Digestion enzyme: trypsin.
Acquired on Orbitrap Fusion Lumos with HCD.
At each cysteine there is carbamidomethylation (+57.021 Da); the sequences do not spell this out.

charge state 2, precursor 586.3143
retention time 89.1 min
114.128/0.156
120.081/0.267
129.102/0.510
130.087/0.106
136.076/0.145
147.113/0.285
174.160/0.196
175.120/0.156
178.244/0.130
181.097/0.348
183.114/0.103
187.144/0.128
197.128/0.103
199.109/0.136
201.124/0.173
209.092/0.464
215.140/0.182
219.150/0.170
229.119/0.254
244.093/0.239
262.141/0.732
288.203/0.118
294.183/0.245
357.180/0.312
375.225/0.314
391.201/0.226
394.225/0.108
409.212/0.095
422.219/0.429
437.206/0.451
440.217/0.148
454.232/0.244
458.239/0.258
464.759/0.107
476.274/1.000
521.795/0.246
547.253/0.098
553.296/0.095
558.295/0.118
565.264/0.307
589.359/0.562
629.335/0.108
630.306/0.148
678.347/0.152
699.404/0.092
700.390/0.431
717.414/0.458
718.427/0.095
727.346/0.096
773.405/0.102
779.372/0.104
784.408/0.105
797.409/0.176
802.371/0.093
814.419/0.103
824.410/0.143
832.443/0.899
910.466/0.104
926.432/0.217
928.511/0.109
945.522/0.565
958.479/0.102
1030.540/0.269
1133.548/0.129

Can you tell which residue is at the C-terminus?
Lysine, K.

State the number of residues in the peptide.
The peptide is 10 residues long.

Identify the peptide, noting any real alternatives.
1) EPLDQITIDK - 0.99

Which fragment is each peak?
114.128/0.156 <none>
120.081/0.267 <none>
129.102/0.510 <y1-18>
130.087/0.106 <y1-17>
136.076/0.145 <none>
147.113/0.285 <y1>
174.160/0.196 <none>
175.120/0.156 <none>
178.244/0.130 <none>
181.097/0.348 <none>
183.114/0.103 <none>
187.144/0.128 <int. IT-28>
197.128/0.103 <int. IT-18>
199.109/0.136 <a2>
201.124/0.173 <int. LD-28>
209.092/0.464 <b2-18>
215.140/0.182 <int. IT>
219.150/0.170 <none>
229.119/0.254 <int. LD>
244.093/0.239 <int. DQ>
262.141/0.732 <y2>
288.203/0.118 <none>
294.183/0.245 <none>
357.180/0.312 <int. LDQ>
375.225/0.314 <y3>
391.201/0.226 <none>
394.225/0.108 <none>
409.212/0.095 <none>
422.219/0.429 <none>
437.206/0.451 <b4-18>
440.217/0.148 <none>
454.232/0.244 <int. PLDQ>
458.239/0.258 <none>
464.759/0.107 <y8-17(2+)>
476.274/1.000 <y4>
521.795/0.246 <y9(2+)>
547.253/0.098 <none>
553.296/0.095 <none>
558.295/0.118 <none>
565.264/0.307 <b5-18>
589.359/0.562 <y5>
629.335/0.108 <none>
630.306/0.148 <none>
678.347/0.152 <b6-18>
699.404/0.092 <y6-18>
700.390/0.431 <y6-17>
717.414/0.458 <y6>
718.427/0.095 <none>
727.346/0.096 <none>
773.405/0.102 <none>
779.372/0.104 <none>
784.408/0.105 <none>
797.409/0.176 <b7>
802.371/0.093 <none>
814.419/0.103 <none>
824.410/0.143 <none>
832.443/0.899 <y7>
910.466/0.104 <none>
926.432/0.217 <none>
928.511/0.109 <none>
945.522/0.565 <y8>
958.479/0.102 <none>
1030.540/0.269 <none>
1133.548/0.129 <none>

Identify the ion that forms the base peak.
At m/z 476.274 the ion is y4, which denotes the last 4 residues (TIDK), charge 1+.

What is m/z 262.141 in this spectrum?
For m/z 262.141, the assignment is y2: the last 2 residues (DK), charge 1+.